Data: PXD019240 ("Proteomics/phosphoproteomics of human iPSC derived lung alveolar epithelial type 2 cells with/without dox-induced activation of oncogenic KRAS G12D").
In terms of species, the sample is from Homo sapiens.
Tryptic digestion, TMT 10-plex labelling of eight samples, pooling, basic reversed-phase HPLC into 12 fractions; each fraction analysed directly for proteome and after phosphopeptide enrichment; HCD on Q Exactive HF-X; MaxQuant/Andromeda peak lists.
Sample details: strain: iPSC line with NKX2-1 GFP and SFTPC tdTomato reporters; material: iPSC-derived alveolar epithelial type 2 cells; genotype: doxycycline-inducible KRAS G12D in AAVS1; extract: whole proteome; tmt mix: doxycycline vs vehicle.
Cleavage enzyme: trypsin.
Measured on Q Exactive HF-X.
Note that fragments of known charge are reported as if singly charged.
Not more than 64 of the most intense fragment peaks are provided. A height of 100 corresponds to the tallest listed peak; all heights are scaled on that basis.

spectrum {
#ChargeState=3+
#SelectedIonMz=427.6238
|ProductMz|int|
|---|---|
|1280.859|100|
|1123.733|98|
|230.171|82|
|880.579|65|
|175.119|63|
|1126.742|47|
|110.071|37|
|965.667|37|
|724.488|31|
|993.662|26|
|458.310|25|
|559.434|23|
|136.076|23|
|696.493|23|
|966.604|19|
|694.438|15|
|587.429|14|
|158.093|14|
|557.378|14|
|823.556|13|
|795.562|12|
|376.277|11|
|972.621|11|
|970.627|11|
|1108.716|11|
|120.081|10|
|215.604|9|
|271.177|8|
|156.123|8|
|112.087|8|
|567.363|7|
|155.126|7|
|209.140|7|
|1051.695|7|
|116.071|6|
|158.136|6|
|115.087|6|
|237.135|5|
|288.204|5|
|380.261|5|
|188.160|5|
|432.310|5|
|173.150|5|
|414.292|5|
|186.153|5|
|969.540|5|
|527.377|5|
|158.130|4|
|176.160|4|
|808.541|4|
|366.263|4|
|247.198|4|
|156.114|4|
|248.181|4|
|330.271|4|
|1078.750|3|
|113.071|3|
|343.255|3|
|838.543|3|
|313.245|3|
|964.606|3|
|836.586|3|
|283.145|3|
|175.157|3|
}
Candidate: [+229.1629]-K[+229.1629]HVGLLR (99%)
Molecular formula: C53[13C]8H107N15[15N]2O12 | Monoisotopic mass: 1279.8494 Da | Precursor error: +0.1 ppm | Explained intensity: 60% | Bonds covered: 6 of 6 | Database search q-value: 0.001 | Order taken from the database: none
Peak assignments:
110.071: imm H
112.087: imm R-NH3
158.093: y(1)-NH3+
175.119: y(1)+
230.171: whole tag
271.177: y(2)-NH3+
288.204: y(2)+
458.310: y(4)+
557.378: y(5)+
559.434: a(1)+
587.429: b(1)+
694.438: y(6)+
696.493: a(2)+
724.488: b(2)+
795.562: a(3)+
823.556: b(3)+
880.579: b(4)+
965.667: a(5)+
993.662: b(5)+
1280.859: precursor+